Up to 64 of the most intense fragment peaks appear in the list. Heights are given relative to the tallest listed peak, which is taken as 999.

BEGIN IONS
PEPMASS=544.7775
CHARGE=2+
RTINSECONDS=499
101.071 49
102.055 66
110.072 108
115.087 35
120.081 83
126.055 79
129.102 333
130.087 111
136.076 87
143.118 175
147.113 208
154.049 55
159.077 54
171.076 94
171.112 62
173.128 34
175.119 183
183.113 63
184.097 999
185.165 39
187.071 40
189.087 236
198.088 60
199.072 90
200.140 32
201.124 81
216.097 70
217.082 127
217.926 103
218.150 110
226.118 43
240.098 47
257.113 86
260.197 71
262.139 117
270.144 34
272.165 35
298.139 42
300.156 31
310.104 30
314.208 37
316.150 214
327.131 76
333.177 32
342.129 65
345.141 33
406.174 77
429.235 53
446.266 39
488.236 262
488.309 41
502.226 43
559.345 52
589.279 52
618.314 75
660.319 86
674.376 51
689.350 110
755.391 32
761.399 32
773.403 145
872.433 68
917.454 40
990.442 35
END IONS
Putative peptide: SK(succ)LATPEDK
How sure: 99%
Formula: C46H77N11O19; Error: +0.7 ppm; Intensity explained: 30%; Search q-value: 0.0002; Protein: Septin-5 (Septin5, Q9Z2Q6); Organism: Mus musculus; Order taken from the database: S1-K2, P6-E7
Annotation:
102.055,imm. E
129.102,y1-H2O
130.087,y1-NH3
147.113,y1
262.139,y2
270.144,internal ATP
298.139,b2-H2O
316.150,b2
342.129,internal PED
429.235,b3
488.236,y4
589.279,y5
660.319,y6
755.391,y7-H2O
773.403,y7

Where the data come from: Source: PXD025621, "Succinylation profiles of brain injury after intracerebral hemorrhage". The biological material was derived from Mus musculus. Sample details: strain: C57BL/6; material: brain tissue; treatment: sham (saline injection); time: 3 days after surgery; extract: succinyllysine-enriched peptides. Protein cleavage by trypsin. Measured on Q Exactive HF (HCD).